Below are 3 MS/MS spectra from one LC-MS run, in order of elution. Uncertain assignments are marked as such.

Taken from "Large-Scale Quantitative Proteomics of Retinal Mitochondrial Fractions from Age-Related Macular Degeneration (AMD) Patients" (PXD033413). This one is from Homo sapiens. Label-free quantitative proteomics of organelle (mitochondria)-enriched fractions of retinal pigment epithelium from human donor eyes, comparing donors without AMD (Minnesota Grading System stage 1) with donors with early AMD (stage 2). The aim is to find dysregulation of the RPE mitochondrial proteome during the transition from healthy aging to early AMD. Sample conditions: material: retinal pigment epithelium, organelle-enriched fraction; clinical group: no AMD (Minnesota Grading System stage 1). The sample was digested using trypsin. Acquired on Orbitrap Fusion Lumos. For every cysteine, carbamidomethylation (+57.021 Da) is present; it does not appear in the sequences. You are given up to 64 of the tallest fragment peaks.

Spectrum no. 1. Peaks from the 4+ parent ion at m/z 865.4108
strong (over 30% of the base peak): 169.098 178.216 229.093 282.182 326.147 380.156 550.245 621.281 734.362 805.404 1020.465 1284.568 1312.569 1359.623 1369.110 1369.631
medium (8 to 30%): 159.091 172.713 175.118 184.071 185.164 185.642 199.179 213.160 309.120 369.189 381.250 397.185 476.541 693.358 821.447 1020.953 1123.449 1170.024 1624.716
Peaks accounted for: 175.118 [y(1)] | 550.245 [y(4)] | 621.281 [y(5)] | 734.362 [y(6)] | 805.404 [y(7)] | 1170.024 [y(21)(2+)] | 1312.569 [y(24)(2+)] | 1369.110 [y(25)(2+)] | 229.093 [b(2)] | 326.147 [b(3)] | 397.185 [b(4)] | 309.120 [b(3)-NH3] | 380.156 [b(4)-NH3] | 369.189 [a(4)] | 169.098 [int(PA)] | 185.164 [int(IV-CO)] | 213.160 [int(IV)] | 282.182 [int(PAI)] | 381.250 [int(PAIV)]
Assignment: NNPAIVIIGNNGQIHYDHQN[Ammonia-loss]DGASQALASCQR
How sure: 0.15
Next best: NNPAIVIIGNNGQIHYDHQ[Ammonia-loss]NDGASQALASCQR [0.10]; NNPAIVIIGNNGQIHYDHQNDGASQ[Ammonia-loss]ALASCQR [0.10]

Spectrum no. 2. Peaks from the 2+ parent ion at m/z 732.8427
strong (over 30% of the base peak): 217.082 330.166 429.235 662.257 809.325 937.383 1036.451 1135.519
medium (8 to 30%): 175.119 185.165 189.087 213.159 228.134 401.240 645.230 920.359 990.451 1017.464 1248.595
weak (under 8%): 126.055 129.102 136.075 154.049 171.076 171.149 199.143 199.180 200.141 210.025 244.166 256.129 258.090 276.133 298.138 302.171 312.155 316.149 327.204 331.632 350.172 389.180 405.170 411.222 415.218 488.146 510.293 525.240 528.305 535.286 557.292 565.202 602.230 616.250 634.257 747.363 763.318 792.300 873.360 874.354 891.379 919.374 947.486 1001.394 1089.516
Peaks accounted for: 175.119 [y(1)] | 405.170 [y(3)] | 565.202 [y(4)] | 662.257 [y(5)] | 809.325 [y(6)] | 937.383 [y(7)] | 1036.451 [y(8)] | 1135.519 [y(9)] | 1248.595 [y(10)] | 217.082 [b(2)] | 330.166 [b(3)] | 429.235 [b(4)] | 528.305 [b(5)] | 645.230 [y(5)-NH3] | 792.300 [y(6)-NH3] | 919.374 [y(7)-H2O] | 920.359 [y(7)-NH3] | 312.155 [b(3)-H2O] | 411.222 [b(4)-H2O] | 510.293 [b(5)-H2O] | 189.087 [a(2)] | 302.171 [a(3)] | 401.240 [a(4)] | 171.149 [int(VV-CO)] | 185.165 [int(IV-CO)] | 199.143 [int(VV)] | 200.141 [int(VQ-CO)] | 213.159 [int(IV)] | 228.134 [int(VQ)] | 258.090 [int(PC)] | 276.133 [int(QF)] | 327.204 [int(VVQ)] | 488.146 [int(PCS[Formyl]D)]
Assignment: SEIVVQFPCS[Formyl]DR
How sure: 0.90
Next best: nothing close
Molecular formula: C62H97N17O22S | Cleavages seen: 9 of 11 | Protein match: Retinoid isomerohydrolase (RPE65, Q16518)

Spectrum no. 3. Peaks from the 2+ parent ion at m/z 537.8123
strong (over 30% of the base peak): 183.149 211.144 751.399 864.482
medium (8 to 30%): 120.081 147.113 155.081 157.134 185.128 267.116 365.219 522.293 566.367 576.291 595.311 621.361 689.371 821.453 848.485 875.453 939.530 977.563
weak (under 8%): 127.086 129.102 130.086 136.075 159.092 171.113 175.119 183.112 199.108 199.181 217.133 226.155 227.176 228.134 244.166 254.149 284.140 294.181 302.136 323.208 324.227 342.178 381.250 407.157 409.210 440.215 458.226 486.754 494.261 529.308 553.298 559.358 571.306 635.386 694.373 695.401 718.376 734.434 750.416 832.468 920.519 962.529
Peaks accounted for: 147.113 [y(1)] | 294.181 [y(2)] | 365.219 [y(3)] | 494.261 [y(4)] | 595.311 [y(5)] | 694.373 [y(6)] | 751.399 [y(7)] | 864.482 [y(8)] | 977.563 [y(9)] | 211.144 [b(2)] | 324.227 [b(3)] | 381.250 [b(4)] | 129.102 [y(1)-H2O] | 130.086 [y(1)-NH3] | 183.149 [a(2)] | 171.113 [int(LG)] | 199.181 [int(IL-CO)] | 227.176 [int(IL)] | 302.136 [int(TEA)] | 120.081 [imm. F]
Assignment: PILGVTEAFK
How sure: 0.99
Next best: nothing close
Molecular formula: C51H83N11O14 | Cleavages seen: 9 of 9 | Protein match: Aspartate aminotransferase, mitochondrial (GOT2, P00505) | Cleavage: one end was not made by the enzyme